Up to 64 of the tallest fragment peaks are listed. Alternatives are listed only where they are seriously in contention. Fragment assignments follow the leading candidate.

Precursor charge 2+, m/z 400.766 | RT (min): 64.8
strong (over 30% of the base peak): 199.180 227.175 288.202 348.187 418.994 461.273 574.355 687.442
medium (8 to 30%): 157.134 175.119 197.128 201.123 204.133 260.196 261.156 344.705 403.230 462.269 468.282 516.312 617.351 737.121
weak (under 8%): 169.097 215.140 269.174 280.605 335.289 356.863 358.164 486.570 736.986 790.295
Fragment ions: y6 (574.355), a2 (199.180), y4 (348.187), y7 (687.442), b2 (227.175), y5 (461.273), internal LS (201.123), y2 (204.133), y3 (261.156)
Likeliest peptide: ILILSGGK (99%)
Modifications: none; Elemental formula: C37H69N9O10; Calculated monoisotopic mass: 799.5167 Da; Intensity explained: 54%; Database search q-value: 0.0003; Observed mass: 799.517 Da; Order not fixed by the main ion series: G7-K8

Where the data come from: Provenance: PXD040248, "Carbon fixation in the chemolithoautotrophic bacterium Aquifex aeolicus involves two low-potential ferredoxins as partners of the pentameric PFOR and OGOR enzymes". Sample origin: Aquifex aeolicus. Conditions of this sample: strain: VF5; material: cells; medium: SME mineral medium with H2/CO2 and thiosulfate; time: late exponential phase; extract: soluble fraction. Digestion: trypsin. Fragment spectra were generated by HCD and measured on Q Exactive.